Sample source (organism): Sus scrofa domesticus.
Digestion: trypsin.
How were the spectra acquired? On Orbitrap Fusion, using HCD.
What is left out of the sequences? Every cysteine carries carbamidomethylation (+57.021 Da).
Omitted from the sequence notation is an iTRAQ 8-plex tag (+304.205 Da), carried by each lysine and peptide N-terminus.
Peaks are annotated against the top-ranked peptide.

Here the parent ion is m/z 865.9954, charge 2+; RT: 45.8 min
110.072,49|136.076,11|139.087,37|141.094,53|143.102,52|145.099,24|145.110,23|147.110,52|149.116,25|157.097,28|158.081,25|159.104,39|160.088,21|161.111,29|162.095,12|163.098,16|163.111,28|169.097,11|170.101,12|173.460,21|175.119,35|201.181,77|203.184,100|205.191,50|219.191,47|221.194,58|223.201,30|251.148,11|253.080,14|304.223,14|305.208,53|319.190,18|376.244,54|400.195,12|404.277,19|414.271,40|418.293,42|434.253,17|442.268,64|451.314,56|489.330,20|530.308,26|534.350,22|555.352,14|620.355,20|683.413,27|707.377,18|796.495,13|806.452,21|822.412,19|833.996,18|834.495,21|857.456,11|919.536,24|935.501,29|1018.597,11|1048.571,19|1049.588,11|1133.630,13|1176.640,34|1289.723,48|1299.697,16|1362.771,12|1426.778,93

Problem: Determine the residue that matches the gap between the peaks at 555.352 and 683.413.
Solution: Gap: 128.061 | Match: glutamine (Q) | Residue mass: 128.059

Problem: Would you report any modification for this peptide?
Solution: The answer is no.

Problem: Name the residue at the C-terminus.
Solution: R = arginine.

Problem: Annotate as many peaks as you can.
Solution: [(175.119, "y1"), (530.308, "y4"), (822.412, "y6"), (935.501, "y7"), (1048.571, "y8"), (1176.640, "y9"), (1289.723, "y10"), (442.268, "b1"), (555.352, "b2"), (683.413, "b3"), (796.495, "b4"), (400.195, "y3-NH3"), (414.271, "a1"), (110.072, "imm(H)"), (136.076, "imm(Y)")]

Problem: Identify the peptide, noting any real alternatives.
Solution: HLQIIYEINQR - 99%